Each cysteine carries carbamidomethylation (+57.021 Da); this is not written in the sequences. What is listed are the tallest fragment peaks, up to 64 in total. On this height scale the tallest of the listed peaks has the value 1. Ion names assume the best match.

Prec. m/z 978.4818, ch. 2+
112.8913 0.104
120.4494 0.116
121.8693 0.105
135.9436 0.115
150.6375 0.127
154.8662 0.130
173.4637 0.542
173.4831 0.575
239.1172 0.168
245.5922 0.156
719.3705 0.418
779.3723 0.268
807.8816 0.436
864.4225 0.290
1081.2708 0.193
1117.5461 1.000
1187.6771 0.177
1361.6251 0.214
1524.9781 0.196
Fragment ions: 719.3705 y7; 1117.5461 y11; 1361.6251 y13 +DE; 779.3723 y15++ +PV; 807.8816 y16++ +G; 864.4225 y17++ +I
Rank 1: DIIGPVDEPAETPSSVSSR
Est. probability: 0.90
Alternatives: none in contention
Modified residues: none; Chemical formula: C82H134N22O33; Calculated mass: 1954.9484 Da; Precursor mass error: +0.3 ppm; Intensity explained: 49%; Backbone bonds with an ion: 6 of 18; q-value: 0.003; Protein: Eukaryotic translation initiation factor 3 subunit G (tif307, B6K4B8); Precursor neutral mass: 1954.949 Da; Residues the ladder does not order: D1-I2, P5-V6, D7-E8, P9-T12, P13-R19

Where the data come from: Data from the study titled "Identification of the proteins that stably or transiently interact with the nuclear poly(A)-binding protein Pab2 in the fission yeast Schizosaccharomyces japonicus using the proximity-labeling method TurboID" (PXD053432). The sample was obtained from Schizosaccharomyces japonicus. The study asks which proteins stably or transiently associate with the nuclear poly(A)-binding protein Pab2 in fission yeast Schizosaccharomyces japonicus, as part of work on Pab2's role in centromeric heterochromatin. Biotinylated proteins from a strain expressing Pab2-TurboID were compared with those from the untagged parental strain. The proteins had been digested by trypsin. Peptides were fragmented with HCD and the spectra were recorded on Orbitrap Fusion.